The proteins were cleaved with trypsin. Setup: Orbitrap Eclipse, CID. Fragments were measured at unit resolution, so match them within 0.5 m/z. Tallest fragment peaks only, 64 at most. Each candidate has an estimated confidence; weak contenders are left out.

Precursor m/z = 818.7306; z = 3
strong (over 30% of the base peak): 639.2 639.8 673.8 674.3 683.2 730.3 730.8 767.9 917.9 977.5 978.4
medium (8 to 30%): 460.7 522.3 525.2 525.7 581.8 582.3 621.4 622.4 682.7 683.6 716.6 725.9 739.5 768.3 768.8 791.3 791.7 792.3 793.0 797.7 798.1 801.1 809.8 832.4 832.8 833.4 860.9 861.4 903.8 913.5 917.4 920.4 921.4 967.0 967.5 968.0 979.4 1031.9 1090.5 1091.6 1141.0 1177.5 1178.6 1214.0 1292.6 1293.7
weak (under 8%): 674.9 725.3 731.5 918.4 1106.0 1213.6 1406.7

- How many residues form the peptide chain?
  Peptide length = 19 residues.

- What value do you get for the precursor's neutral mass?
  First m/z − 1.00728, then × 3: 2453.170 Da.

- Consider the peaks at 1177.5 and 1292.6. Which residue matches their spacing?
  The separation is 115.1, consistent with aspartate (D) at residue mass 115.0.

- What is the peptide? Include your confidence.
  [TMTpro]-DAYHEELDSIGEGLVEM[Oxidation]AR 0.99

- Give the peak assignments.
  * 522.3 = y4
* 621.4 = y5
* 977.5 = y9
* 1090.5 = y10
* 1177.5 = y11
* 1292.6 = y12
* 525.2 = b6(2+)
* 581.8 = b7(2+)
* 639.8 = b8(2+)
* 683.2 = b9(2+)
* 739.5 = b10(2+)
* 860.9 = b13(2+)
* 917.9 = b14(2+)
* 967.5 = b15(2+)
* 1031.9 = b16(2+)
* 1141.0 = b18(2+)
* 673.8 = b9-H2O(2+)
* 730.3 = b10-H2O(2+)
* 460.7 = b5(2+) or y8(2+)
* 767.9 = y14(2+) or b11(2+)
* 791.3 = y7 or b4
* 832.4 = y15(2+) or b12(2+)
* 920.4 = y8 or b5
* 622.4 = y5 iso1
* 978.4 = y9 iso1
* 1091.6 = y10 iso1
* 1293.7 = y12 iso1